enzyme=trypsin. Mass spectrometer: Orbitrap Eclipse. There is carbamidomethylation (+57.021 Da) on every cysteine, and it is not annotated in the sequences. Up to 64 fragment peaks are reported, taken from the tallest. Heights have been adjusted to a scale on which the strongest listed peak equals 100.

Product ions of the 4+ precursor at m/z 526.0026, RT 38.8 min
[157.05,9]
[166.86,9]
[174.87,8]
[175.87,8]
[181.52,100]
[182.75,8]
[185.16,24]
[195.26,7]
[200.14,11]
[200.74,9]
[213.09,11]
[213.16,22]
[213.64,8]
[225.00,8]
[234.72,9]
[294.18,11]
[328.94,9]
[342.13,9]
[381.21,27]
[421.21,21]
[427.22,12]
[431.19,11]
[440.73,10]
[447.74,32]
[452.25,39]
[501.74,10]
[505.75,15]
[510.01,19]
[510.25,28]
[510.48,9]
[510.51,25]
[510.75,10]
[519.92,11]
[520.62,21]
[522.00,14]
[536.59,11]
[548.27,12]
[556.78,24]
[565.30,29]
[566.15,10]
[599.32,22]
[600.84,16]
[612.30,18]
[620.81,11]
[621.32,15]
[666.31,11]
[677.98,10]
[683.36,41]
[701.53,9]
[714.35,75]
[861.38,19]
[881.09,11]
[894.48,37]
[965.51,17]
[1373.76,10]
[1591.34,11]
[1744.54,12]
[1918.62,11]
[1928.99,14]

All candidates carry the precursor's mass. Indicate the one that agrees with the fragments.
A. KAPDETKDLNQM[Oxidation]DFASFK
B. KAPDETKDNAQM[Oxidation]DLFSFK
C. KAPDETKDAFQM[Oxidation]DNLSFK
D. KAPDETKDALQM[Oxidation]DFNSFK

Answer A: KAPDETKDLNQM[Oxidation]DFASFK.

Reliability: secure
Annotation: b2 200.14, y2 294.18, internal PDE 342.13, y3 381.21, y7++ 431.19, y4 452.25, prec-CH4SO++++ 510.01, prec-CH4SO++++ isotope 510.25, prec-CH4SO++++ 2nd isotope 510.51, b10-NH3++ 548.27, b10++ 556.78, y5 599.32, b11-NH3++ 612.30, b11++ 620.81, b11++ isotope 621.32, y11++ 666.31, y6 714.35, y7 861.38